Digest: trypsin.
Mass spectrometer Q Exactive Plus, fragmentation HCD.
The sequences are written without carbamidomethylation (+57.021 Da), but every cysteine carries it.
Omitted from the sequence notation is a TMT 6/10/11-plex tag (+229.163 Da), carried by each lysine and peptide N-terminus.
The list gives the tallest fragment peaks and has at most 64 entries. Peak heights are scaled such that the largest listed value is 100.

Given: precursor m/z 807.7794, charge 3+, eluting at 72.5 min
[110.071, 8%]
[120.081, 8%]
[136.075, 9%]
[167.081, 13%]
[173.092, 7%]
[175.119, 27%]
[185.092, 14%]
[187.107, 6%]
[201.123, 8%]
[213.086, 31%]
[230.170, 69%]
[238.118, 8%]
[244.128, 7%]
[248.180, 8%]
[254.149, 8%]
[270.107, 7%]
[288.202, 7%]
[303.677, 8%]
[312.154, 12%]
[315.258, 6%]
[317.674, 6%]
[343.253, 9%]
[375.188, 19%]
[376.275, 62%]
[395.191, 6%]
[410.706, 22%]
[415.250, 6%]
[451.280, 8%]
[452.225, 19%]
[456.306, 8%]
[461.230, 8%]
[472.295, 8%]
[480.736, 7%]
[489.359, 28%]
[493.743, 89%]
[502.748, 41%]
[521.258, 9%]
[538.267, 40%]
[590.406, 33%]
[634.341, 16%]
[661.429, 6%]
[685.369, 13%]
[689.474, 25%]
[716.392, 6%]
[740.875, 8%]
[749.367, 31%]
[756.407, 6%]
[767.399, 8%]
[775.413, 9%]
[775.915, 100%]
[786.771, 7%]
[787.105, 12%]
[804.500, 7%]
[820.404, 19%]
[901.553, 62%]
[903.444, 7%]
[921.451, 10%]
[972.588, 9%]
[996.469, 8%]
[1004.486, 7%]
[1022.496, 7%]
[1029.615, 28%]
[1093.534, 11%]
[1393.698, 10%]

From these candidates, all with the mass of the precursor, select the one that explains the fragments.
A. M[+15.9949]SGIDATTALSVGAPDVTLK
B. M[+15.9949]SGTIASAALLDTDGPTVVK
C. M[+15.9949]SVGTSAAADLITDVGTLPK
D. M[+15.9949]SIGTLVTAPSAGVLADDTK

M[+15.9949]SGIDATTALSVGAPDVTLK, listed as A. Matched b and y ions stand at 16 for A, 2 for B, 1 for C and 2 for D.

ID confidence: 99%
Identified fragments: 230.170 -> cleaved tag, 244.128 -> internal-SVG, 312.154 -> internal-PDV, 376.275 -> y1, 451.280 -> y6²⁺, 489.359 -> y2, 521.258 -> b3, 590.406 -> y3, 634.341 -> b4, 685.369 -> b5-CH4SO, 689.474 -> y4, 749.367 -> b5, 756.407 -> b6-CH4SO, 804.500 -> y5, 820.404 -> b6, 901.553 -> y6, 903.444 -> b7-H2O, 921.451 -> b7, 972.588 -> y7, 1004.486 -> b8-H2O, 1022.496 -> b8, 1029.615 -> y8, 1093.534 -> b9